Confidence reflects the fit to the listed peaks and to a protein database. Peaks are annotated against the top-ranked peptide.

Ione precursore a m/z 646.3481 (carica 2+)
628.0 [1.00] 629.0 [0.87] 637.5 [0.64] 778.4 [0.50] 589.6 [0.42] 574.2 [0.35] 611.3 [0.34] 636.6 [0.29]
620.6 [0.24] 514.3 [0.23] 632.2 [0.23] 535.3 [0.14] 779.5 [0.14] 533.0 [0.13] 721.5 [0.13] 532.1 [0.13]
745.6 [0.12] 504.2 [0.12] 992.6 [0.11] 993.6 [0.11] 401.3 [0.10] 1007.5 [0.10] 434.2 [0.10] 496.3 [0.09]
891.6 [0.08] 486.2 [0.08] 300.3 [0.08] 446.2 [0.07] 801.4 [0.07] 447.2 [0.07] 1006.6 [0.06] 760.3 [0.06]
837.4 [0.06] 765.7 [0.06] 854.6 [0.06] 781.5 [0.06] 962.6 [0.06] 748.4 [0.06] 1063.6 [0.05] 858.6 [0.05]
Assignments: y3 +WTK 434.2, y4 +T 535.3, y6 +SV 721.5, y7 +G 778.4, y8 +I 891.6, y8++ 446.2, y9 +A 962.6, b4 401.3, b5 +I 514.3, b9 858.6, y7-H2O 760.3, b5-H2O 496.3, a5 486.2, precursor-H2O++ 637.5, y7 M+1 779.5
Possible identities:
- SLEAIGSVTWTK [very strong]
Modified residues: none
Elemental formula: C58H94N14O19
Precursor error: -0.2 ppm
Share of listed intensity explained: 32%
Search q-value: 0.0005
Protein match: Midasin (MDN1, Q12019)
Taxon: Saccharomyces cerevisiae
Neutral mass: 1290.682 Da

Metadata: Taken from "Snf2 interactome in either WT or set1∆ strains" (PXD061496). The sample under study is from Saccharomyces cerevisiae. The sample: material: Snf2-GFP affinity purification; extract: GFP nanobody pull-down, in-gel trypsin digest. The proteins underwent trypsin digestion. These spectra were measured on Orbitrap Fusion. Low-resolution MS/MS; allow 0.5 m/z on fragment masses.